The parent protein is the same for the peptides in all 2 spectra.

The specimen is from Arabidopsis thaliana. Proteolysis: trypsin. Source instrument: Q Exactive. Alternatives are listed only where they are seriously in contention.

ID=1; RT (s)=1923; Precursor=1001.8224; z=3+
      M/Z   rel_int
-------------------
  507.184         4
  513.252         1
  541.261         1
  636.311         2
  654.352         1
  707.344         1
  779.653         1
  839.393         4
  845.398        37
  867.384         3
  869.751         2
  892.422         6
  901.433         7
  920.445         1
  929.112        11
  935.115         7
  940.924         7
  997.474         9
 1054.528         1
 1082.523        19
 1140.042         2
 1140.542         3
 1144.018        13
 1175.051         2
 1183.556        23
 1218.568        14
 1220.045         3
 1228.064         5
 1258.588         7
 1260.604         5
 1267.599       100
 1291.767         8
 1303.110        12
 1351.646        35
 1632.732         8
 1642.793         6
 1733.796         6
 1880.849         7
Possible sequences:
  ISTPAPASDGLLFTEQDRPN[Deamidated]GQAC[Carbamidomethyl]LDTK (high)
Matched peaks:
mz,ion
1267.599,y23^2
1351.646,y25^2
1183.556,y21^2
1082.523,y19^2
1303.110,y24^2
997.474,y17^2
1632.732,y14
1880.849,y16
940.924,y16^2
935.115,y26^3
1258.588,y23-H2O^2
901.433,y25^3
1733.796,y15
892.422,y8
1260.604,y11
1140.542,b22-NH3^2
867.384,y15^2
1140.042,y20^2
636.311,y5
1175.051,y21-NH3^2
541.261,internal PASDGL
707.344,y6

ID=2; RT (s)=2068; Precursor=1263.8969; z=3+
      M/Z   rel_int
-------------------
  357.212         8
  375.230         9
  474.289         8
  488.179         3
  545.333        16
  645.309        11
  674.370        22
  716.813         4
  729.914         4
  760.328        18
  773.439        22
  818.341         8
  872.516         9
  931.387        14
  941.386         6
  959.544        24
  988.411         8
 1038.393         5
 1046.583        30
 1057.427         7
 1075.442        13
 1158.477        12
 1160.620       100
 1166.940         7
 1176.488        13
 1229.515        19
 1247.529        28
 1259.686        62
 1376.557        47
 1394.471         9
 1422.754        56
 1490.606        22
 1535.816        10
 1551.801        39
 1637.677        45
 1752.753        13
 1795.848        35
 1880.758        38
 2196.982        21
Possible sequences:
  VFSSHSDGNGSTAENFNENDEEYVNSSVVEAVEVK (very high)
Matched peaks:
mz,ion
1160.620,y11
1259.686,y12
1422.754,y13
1376.557,b14
1637.677,b16
1551.801,y14
1880.758,b18
1795.848,y16
1046.583,y10
1247.529,b13
959.544,y9
674.370,y6
1490.606,b15
773.439,y7
1229.515,b13-H2O
760.328,b7
545.333,y5
931.387,b9
1075.442,b11
1176.488,b12
1158.477,b12-H2O
645.309,b6
872.516,y8
375.230,y3
988.411,b10
357.212,y3-H2O
474.289,y4
1057.427,b11-H2O

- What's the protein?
  Bifunctional nuclease 1 (BBD1, Q9FWS6).

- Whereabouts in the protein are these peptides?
  VFSSHSDGNGSTAENFNENDEEYVNSSVVEAVEVK (65-99), ISTPAPASDGLLFTEQDRPNGQACLDTK (258-285).

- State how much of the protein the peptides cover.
  They account for 63 of the protein's 325 residues (19%).